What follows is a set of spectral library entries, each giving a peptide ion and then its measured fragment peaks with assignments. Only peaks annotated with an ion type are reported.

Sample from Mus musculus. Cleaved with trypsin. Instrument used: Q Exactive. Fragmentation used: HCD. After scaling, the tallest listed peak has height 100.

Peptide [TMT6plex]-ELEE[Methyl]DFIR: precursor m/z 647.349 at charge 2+
{102.055, 3} [immonium E]
{112.087, 7} [immonium R-17]
{120.081, 59} [immonium F]
{157.109, 4} [y1-18]
{158.093, 21} [y1-17]
{175.119, 100} [y1]
{215.139, 3} [internal-LE-28]
{230.170, 53} [tag ion]
{233.165, 21} [internal-FI-28]
{235.108, 3} [internal-DF-28]
{241.082, 4} [internal-E[Methyl]D-18]
{243.134, 6} [internal-LE]
{259.092, 6} [internal-E[Methyl]D]
{261.160, 5} [internal-FI]
{263.103, 1} [internal-DF]
{271.177, 12} [y2-17]
{288.204, 8} [y2]
{331.218, 23} [a1]
{359.213, 43} [b1]
{386.193, 1} [internal-LEE[Methyl]]
{406.161, 3} [internal-E[Methyl]DF]
{418.245, 7} [y3-17]
{435.272, 86} [y3]
{444.303, 7} [a2]
{472.297, 24} [b2]
{501.221, 3} [internal-LEE[Methyl]D]
{533.272, 2} [y4-17]
{573.345, 5} [a3]
{601.340, 37} [b3]
{693.357, 14} [y5]
{744.398, 11} [b4]
{822.400, 4} [y6]
{841.414, 2} [b5-18]
{859.425, 97} [b5]
{935.484, 14} [y7]
{978.497, 7} [a6]
{1006.494, 19} [b6]
Reliability: good, 90%

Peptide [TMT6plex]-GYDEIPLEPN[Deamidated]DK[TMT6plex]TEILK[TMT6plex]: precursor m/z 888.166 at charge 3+
{136.076, 3} [immonium Y]
{183.149, 11} [internal-IP-28]
{211.144, 12} [internal-IP]
{230.170, 52} [tag ion]
{259.197, 3} [a1]
{287.192, 10} [b1]
{340.187, 9} [internal-EIP]
{376.276, 30} [y1]
{422.261, 9} [a2]
{450.255, 10} [b2]
{489.360, 16} [y2]
{565.282, 75} [b3]
{588.357, 3} [internal-K[TMT6plex]TE]
{595.400, 59} [y6^2]
{602.443, 12} [y3]
{644.406, 3} [y7-17^2]
{652.913, 66} [y7^2]
{666.330, 15} [a4]
{694.325, 100} [b4]
{701.914, 4} [y8-17^2]
{703.382, 5} [internal-DK[TMT6plex]TE]
{710.426, 10} [y8^2]
{731.487, 6} [y4]
{749.946, 5} [y9-18^2]
{750.449, 5} [y9-18^2 13C]
{758.953, 25} [y9^2]
{759.455, 28} [y9^2 13C]
{779.414, 23} [a5]
{807.409, 62} [b5]
{832.534, 10} [y5]
{882.496, 3} [prec-17^3]
{904.463, 4} [b6]
{915.460, 3} [internal-PN[Deamidated]DK[TMT6plex]TE]
{919.538, 3} [y12-18^2]
{928.542, 13} [y12^2]
{989.552, 3} [a7]
{1017.546, 7} [b7]
{1146.588, 11} [b8]
{1189.795, 3} [y6]
{1304.821, 5} [y7]
{1516.898, 6} [y9]
Reliability: firm, 99%

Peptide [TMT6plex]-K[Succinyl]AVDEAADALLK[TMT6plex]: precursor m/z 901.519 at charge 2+
{230.170, 100} [tag ion]
{245.077, 5} [internal-DE]
{258.108, 3} [internal-AAD]
{316.114, 3} [internal-DEA]
{359.249, 5} [y1-17]
{376.276, 84} [y1]
{430.286, 4} [a1]
{458.281, 50} [b1]
{472.252, 6} [b6^2]
{489.360, 45} [y2]
{501.324, 7} [a2]
{529.319, 26} [b2]
{600.392, 9} [a3]
{602.444, 16} [y3]
{628.387, 22} [b3]
{673.481, 60} [y4]
{743.414, 62} [b4]
{788.508, 10} [y5]
{844.466, 4} [a5]
{859.546, 11} [y6]
{872.457, 18} [b5]
{930.580, 8} [y7]
{943.494, 11} [b6]
{1014.534, 5} [b7]
{1041.620, 4} [y8-18]
{1059.624, 14} [y8]
{1129.558, 29} [b8]
{1174.660, 4} [y9]
{1200.596, 12} [b9]
{1273.720, 3} [y10]
{1313.681, 9} [b10]
{1344.756, 5} [y11]
{1426.763, 4} [b11]
Reliability: good, 90%